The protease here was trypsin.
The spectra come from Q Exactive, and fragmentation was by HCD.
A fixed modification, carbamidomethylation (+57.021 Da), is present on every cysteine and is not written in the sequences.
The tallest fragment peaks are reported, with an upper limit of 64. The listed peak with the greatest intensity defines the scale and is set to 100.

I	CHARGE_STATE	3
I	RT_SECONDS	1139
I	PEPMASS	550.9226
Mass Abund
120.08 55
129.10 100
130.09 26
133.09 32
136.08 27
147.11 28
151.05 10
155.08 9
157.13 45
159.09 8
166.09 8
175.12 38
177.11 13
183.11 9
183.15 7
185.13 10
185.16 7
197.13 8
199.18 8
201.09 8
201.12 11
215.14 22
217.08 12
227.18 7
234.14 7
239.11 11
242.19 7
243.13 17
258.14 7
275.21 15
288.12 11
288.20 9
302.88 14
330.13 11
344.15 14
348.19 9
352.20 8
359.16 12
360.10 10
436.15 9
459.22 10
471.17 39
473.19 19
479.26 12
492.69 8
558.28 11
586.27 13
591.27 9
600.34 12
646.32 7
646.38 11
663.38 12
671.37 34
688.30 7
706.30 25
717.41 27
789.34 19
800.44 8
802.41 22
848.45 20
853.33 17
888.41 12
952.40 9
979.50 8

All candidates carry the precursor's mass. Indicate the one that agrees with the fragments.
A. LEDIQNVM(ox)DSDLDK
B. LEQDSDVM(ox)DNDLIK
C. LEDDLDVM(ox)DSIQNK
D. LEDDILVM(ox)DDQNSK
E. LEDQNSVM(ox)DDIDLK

LEDDILVM(ox)DDQNSK, labeled D. The matched b and y ions number 2 for A, 2 for B, 4 for C, 10 for D and 2 for E.

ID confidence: 99%
Marked peaks: y1-H2O 129.10, y1 147.11, y1-NH3 130.09, y6 706.30, a2 215.14, b4 473.19, y7-CH4SO 789.34, y7 853.33, b2 243.13, internal-DDI 344.15, b5 586.27, y8-CH4SO 888.41, a5 558.28, y4-NH3 459.22, internal-EDD 360.10, y5 591.27, y8 952.40, y3 348.19, y3-NH3 2+ 166.09, y2 234.14
Probable second peptide in the scan: KAITDAAMMAEELKK, 3+, precursor 550.63. Ions: y2 275.21, b6 600.34, y5 646.38, b7 671.37, y6 717.41, b8 802.41, y7 848.45, y8 979.50